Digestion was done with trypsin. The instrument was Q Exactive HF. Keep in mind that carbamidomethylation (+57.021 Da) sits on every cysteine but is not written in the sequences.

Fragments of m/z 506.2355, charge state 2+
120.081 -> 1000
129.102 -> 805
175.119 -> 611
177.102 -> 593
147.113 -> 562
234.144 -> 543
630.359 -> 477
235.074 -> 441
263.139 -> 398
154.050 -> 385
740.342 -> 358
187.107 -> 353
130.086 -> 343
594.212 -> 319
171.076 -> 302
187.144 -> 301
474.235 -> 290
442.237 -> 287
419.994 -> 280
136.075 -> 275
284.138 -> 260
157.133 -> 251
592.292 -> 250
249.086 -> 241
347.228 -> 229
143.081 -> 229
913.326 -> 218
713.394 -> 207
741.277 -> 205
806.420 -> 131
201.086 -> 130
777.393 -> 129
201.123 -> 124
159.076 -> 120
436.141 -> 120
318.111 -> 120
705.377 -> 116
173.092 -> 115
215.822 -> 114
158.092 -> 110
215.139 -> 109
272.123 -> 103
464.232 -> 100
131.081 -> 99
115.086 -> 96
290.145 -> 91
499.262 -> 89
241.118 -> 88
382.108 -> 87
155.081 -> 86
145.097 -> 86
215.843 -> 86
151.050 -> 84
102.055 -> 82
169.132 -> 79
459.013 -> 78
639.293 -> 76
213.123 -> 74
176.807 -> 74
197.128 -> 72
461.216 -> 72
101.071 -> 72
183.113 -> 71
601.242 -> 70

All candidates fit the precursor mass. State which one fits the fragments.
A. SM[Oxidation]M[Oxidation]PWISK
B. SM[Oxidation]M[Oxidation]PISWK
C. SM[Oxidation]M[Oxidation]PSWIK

Best fit: A
Matching the b and y ions to the spectrum gives 7 for A, 5 for B and 5 for C.

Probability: 99%
Marked peaks: y1-18 129.10 | y1-17 130.09 | y1 147.11 | b2-64 171.08 | y2 234.14 | b2 235.07 | b3-64 318.11 | y3 347.23 | b3 382.11 | p-64^2+ 474.24 | b5-64 601.24 | y5 630.36 | y6-64 713.39 | y6 777.39